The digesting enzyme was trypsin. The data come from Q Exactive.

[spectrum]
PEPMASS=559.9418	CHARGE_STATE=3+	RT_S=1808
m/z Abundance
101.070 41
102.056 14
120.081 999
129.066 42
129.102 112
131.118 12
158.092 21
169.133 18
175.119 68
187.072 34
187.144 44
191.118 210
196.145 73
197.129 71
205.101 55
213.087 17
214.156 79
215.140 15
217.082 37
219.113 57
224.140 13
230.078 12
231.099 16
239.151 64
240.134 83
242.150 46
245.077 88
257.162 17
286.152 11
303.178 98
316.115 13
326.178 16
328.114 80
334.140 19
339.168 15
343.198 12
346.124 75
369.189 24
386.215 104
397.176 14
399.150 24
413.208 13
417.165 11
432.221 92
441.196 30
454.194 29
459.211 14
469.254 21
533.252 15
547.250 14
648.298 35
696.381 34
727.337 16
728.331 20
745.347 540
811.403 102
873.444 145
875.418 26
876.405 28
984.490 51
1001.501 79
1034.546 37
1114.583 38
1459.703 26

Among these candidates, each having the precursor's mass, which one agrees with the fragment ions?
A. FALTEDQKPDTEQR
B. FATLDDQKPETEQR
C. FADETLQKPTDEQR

The answer is FADETLQKPTDEQR, option C. The b and y ion matches total 9 for A, 5 for B and 12 for C.

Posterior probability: 99%
Annotation: 101.07: Q immonium, 102.06: E immonium, 120.08: F immonium, 158.09: y(1)-NH3, 175.12: y(1), 187.07: internal-AD, 187.14: internal-TL-CO, 191.12: a(2), 197.13: internal-TL-H2O, 213.09: internal-ET-H2O, 214.16: internal-LQ-CO, 215.14: internal-TL, 217.08: internal-TD, 219.11: b(2), 231.10: internal-ET, 242.15: internal-LQ, 245.08: internal-DE, 257.16: internal-QK, 286.15: y(2)-NH3, 303.18: y(2), 316.12: internal-ADE, 328.11: internal-DET-H2O, 334.14: b(3), 343.20: internal-TLQ, 346.12: internal-DET, 417.17: internal-ADET, 432.22: y(3), 459.21: internal-DETL, 547.25: y(4), 648.30: y(5), 727.34: y(6)-H2O, 745.35: y(6), 873.44: y(7), 1001.50: y(8), 1114.58: y(9), 1459.70: y(12)